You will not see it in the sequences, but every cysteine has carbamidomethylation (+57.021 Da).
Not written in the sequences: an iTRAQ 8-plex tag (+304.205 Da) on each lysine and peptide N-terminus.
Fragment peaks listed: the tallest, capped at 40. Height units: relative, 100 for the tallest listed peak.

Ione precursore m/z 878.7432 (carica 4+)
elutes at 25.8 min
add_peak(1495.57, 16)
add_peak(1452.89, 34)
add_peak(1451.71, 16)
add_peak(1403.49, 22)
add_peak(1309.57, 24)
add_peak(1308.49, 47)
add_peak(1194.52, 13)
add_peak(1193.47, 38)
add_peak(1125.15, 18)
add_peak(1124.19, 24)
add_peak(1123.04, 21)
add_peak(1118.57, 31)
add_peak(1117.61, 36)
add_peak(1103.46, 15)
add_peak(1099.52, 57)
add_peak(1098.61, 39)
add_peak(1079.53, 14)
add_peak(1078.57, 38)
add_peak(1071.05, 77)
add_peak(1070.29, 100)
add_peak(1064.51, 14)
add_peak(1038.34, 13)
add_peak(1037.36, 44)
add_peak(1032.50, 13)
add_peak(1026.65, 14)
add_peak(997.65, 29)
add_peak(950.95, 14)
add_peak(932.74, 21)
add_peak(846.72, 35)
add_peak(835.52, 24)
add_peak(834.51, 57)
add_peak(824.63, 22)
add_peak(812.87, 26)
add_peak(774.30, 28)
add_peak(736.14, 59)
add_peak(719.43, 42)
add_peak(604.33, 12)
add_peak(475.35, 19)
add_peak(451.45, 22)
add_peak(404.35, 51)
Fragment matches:
451.45 → y1 +K
1193.47 → y8
932.74 → y14^2
1117.61 → y18^2
1064.51 → b7
1103.46 → b18^2
1194.52 → y8 13C
Potential peptides: {"MDTDVVVLTTGVLVLITMLPM[Dioxidation]IPQSGK": 0.30}
Measured neutral mass: 3510.944 Da

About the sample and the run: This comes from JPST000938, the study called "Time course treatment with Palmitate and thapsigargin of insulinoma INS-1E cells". The sample was obtained from Rattus rattus. Conditions of this sample: material: INS-1E insulinoma cells; strain: INS-1E. The enzyme used for digestion was trypsin. The mass spectrometer used was LTQ Orbitrap Velos, with CID as the fragmentation method. Fragment m/z values are accurate only to about 0.5.